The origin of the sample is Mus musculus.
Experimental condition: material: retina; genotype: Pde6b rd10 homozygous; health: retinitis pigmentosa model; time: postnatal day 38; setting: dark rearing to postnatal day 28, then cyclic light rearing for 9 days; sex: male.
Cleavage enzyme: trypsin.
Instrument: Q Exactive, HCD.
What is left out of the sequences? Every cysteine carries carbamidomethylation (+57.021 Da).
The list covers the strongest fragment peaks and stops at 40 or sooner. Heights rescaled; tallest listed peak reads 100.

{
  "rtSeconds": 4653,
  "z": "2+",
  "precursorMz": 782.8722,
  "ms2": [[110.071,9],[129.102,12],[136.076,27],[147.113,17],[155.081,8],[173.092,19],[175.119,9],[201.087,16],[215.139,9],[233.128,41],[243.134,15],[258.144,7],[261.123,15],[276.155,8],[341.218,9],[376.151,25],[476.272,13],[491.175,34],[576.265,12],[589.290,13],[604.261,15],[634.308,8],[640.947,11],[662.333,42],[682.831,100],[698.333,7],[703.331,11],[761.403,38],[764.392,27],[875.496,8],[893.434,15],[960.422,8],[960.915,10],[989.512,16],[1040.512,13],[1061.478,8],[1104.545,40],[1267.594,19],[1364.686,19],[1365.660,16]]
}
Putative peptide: AEPYDDIVGETVEK (99%)
Elemental formula: C68H105N15O27 | Calculated monoisotopic mass: 1563.7304 Da | Precursor mass error: -0.4 ppm | Intensity explained: 71% | Cleavages seen: 10 of 13 | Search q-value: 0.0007 | Source protein: Microtubule-associated protein 4 (Map4, P27546) | Species: Mus musculus | Precursor neutral mass: 1563.730 Da | Order taken from the database: A1-E2, D6-I7, T11-V12
Ion assignments:
m/z 129.102: y1-H2O
m/z 136.076: immonium Y
m/z 147.113: y1
m/z 173.092: a2
m/z 201.087: b2
m/z 233.128: internal PY-CO
m/z 258.144: y2-H2O
m/z 261.123: internal PY
m/z 276.155: y2
m/z 376.151: internal PYD
m/z 476.272: y4
m/z 491.175: internal PYDD
m/z 604.261: internal PYDDI
m/z 634.308: y11(2+)
m/z 662.333: y6
m/z 682.831: y12(2+)
m/z 703.331: internal PYDDIV
m/z 761.403: y7
m/z 960.422: b9
m/z 989.512: y9
m/z 1104.545: y10
m/z 1267.594: y11